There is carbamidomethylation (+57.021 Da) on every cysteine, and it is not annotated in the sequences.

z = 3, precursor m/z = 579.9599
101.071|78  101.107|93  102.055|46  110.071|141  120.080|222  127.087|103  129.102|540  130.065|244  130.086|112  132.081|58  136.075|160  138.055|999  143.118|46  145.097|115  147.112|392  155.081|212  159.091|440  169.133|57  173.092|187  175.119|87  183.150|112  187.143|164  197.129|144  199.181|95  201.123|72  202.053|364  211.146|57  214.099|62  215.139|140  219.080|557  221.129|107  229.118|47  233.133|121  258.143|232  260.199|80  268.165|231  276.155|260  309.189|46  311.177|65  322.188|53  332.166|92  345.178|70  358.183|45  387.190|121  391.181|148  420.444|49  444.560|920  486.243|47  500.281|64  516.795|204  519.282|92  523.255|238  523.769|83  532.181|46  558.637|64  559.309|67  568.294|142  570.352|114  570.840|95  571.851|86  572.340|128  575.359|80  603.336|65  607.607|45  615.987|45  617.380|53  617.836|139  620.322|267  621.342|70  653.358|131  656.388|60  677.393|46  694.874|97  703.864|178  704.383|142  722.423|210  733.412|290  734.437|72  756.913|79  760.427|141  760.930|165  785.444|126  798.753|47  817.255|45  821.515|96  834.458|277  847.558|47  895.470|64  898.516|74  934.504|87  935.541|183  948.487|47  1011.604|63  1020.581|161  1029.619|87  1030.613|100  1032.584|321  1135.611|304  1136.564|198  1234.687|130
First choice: AM(ox)LTAVDWTLTKDEK, probability 0.99
Formula: C76H124N18O26S; Monoisotopic mass: 1736.8655 Da; Error: -4.4 ppm; Protein match: Endoplasmic reticulum transmembrane helix translocase (ATP13A1, Q9HD20); Protein positions: 593-607; Species: Homo sapiens; Stretches of unproven order: A1-M2, T4-V6, D7-W8
Fragment assignments: 219.080 -> b2; 129.102 -> y1-H2O; 159.091 -> immonium W; 147.112 -> y1; 733.412 -> y6; 834.458 -> y7; 620.322 -> y5; 276.155 -> y2; 258.143 -> y2-H2O; 268.165 -> b3-CH4SO; 155.081 -> b2-CH4SO; 703.864 -> y12^2; 391.181 -> y3; 568.294 -> y9^2; 387.190 -> internal-TAVD; 130.086 -> y1-NH3; 101.107 -> immonium K; 519.282 -> y4; 332.166 -> b3; 345.178 -> internal-TKD; 486.243 -> b5-H2O; 102.055 -> immonium E

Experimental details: Organism: Homo sapiens. The protease here was trypsin. Tandem mass spectra were obtained by HCD.